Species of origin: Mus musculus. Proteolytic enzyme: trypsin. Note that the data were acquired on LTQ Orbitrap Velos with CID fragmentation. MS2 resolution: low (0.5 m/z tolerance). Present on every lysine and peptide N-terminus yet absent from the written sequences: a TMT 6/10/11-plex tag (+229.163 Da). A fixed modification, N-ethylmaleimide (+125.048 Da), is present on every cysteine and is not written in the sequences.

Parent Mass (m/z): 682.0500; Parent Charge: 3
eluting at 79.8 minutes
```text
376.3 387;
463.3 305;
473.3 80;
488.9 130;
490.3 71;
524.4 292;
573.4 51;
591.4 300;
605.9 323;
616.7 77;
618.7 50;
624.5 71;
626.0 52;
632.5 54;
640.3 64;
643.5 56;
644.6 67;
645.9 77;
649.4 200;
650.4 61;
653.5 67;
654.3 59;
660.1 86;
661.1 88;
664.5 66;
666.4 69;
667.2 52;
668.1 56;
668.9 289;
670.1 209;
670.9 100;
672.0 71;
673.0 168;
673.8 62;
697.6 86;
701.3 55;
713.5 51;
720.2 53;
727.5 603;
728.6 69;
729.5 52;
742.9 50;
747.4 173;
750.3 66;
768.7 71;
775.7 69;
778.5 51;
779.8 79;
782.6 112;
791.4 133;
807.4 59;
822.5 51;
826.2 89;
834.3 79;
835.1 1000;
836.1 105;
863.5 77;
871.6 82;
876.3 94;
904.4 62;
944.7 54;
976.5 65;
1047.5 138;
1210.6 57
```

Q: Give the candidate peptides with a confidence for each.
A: QFGGMLLAYSGVQSK (almost certain)

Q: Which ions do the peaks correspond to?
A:
376.3	y1+
463.3	y2+
488.9	b7++
524.4	b8++
573.4	y3-H2O+
605.9	b9++
649.4	b10++
668.9	b11-H2O++
713.5	y11++
727.5	b12++
747.4	y5+
782.6	b13-H2O++
791.4	b13++
826.2	b14-H2O++
835.1	b14++
863.5	b6+
976.5	b7+
1047.5	b8+
1210.6	b9+

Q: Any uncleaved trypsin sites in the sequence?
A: No missed cleavages.

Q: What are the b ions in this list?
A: b6, b7, b8, b9, b10, b12, b13 and b14.

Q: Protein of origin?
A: Calcium uptake protein 1, mitochondrial (Micu1, Q8VCX5), residues 328 to 342.

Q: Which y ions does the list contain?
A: y1, y2, y5 and y11.